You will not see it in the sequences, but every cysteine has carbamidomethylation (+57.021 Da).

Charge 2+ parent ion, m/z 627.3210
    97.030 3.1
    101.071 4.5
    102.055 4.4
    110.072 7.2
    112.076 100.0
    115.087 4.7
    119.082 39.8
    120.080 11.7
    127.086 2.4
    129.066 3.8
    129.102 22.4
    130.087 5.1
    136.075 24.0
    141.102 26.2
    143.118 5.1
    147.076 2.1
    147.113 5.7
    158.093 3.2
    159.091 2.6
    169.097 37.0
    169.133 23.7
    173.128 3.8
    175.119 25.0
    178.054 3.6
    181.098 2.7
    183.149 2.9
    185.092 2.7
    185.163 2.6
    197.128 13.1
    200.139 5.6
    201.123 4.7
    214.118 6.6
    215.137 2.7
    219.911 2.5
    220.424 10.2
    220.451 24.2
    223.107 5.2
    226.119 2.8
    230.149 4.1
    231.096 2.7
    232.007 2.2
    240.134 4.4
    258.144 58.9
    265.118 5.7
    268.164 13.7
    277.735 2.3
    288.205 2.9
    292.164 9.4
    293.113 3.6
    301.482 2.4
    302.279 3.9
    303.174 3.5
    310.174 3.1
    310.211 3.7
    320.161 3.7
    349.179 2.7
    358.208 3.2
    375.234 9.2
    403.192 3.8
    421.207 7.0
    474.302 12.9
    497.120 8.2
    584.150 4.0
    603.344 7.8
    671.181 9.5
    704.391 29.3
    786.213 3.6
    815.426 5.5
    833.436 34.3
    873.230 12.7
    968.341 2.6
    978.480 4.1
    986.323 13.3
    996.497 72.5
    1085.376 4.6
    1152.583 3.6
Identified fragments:
175.119  y1
288.205  y2
375.234  y3
474.302  y4
603.344  y5
704.391  y6
833.436  y7
996.497  y8
1152.583  y9
258.144  b2
421.207  b3
158.093  y1-NH3
358.208  y3-NH3
815.426  y7-H2O
978.480  y8-H2O
240.134  b2-H2O
403.192  b3-H2O
230.149  a2
102.055  imm E
136.075  imm Y
Top hit: TK(+27.99)YETEVSLR
Assignment confidence: probable, 85%
Runners-up: none
Mods: formylation on K2
Monoisotopic mass: 1252.6299 Da
Bonds covered: 9 of 9
Observed mass: 1252.627 Da
Residues the ladder does not order: none

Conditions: Digestion protease: trypsin. Fragmentation by HCD; spectra measured on Q Exactive HF.